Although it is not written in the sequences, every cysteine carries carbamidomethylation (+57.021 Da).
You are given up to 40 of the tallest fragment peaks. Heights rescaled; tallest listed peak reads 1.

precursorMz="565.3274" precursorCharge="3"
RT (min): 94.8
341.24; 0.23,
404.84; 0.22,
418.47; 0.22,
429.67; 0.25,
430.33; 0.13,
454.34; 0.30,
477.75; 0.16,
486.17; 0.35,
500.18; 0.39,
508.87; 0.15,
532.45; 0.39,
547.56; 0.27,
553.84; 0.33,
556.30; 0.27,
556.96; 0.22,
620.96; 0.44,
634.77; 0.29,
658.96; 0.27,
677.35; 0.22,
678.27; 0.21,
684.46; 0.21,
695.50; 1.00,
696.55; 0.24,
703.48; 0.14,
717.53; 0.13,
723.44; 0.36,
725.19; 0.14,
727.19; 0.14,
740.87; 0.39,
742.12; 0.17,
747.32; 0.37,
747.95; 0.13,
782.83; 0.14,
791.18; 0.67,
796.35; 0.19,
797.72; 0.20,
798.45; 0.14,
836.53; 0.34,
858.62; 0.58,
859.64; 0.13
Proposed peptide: LSK[+8.0142]EEQLYQLIVSK[+8.0142]
Assignment confidence: almost certain
PTMs: a heavy SILAC label on K3 and a heavy SILAC label on K14; Elemental formula: C64[13C]12H128N14[15N]4O24; Theoretical neutral mass: 1692.9633 Da; Precursor mass error: -1.7 ppm; Backbone bonds with an ion: 8 of 13; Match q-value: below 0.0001; Taxon: Staphylococcus aureus; Measured neutral mass: 1692.960 Da; Residues whose order the peaks leave open: K3-Q6, Q9-L10, S13-K14
Identified fragments:
341.24 → y3
429.67 → y7^2
454.34 → y4
486.17 → y8^2
500.18 → b8^2
620.96 → b10^2
677.35 → b11^2
695.50 → y6
696.55 → y6+i
723.44 → b6
727.19 → b12^2
747.32 → y12^2
791.18 → y13^2
836.53 → b7
858.62 → y7
859.64 → y7+i

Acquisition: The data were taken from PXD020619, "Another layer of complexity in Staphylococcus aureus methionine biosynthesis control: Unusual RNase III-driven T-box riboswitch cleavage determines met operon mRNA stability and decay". Organism: Staphylococcus aureus subsp. aureus str. Newman. The proteins were cleaved with trypsin. Dissociation method: CID. Fragment m/z values are accurate only to about 0.5.